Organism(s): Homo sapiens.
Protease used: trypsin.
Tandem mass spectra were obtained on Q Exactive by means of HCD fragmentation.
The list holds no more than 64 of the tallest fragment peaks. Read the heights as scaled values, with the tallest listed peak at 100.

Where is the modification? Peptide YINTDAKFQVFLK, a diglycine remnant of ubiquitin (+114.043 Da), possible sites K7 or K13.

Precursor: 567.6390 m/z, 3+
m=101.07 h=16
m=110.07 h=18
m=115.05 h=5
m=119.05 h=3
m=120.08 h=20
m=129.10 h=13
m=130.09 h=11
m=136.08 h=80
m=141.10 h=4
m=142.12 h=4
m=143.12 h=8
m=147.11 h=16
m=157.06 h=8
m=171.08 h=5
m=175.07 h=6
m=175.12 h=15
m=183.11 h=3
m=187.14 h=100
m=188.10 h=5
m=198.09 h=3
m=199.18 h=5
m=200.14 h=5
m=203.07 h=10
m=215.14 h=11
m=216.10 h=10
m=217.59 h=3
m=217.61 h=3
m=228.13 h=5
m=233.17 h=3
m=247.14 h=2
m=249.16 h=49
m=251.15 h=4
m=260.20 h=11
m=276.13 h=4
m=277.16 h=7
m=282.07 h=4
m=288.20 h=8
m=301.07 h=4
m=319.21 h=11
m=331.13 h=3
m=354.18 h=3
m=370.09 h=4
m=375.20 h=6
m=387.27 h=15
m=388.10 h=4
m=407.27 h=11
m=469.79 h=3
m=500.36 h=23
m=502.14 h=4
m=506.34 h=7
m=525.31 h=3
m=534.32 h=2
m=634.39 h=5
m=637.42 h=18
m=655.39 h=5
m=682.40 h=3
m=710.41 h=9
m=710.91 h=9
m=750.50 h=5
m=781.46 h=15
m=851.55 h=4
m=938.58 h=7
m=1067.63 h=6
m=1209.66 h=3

With the modification on K7 there is a fit to y1 at 147.11, y3 at 407.27 and y6 at 781.46; with it on K13 there is not. The modified site is K7, giving YINTDAK(gg)FQVFLK.

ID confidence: 99%
Fragment annotation: 101.07 (Q immonium); 120.08 (F immonium); 129.10 (y1-H2O); 130.09 (y1-NH3); 136.08 (Y immonium); 147.11 (y1); 249.16 (a2); 260.20 (y2); 277.16 (b2); 331.13 (int. NTD); 375.20 (int. FQV); 407.27 (y3); 506.34 (y4); 634.39 (y5); 781.46 (y6); 1209.66 (y9)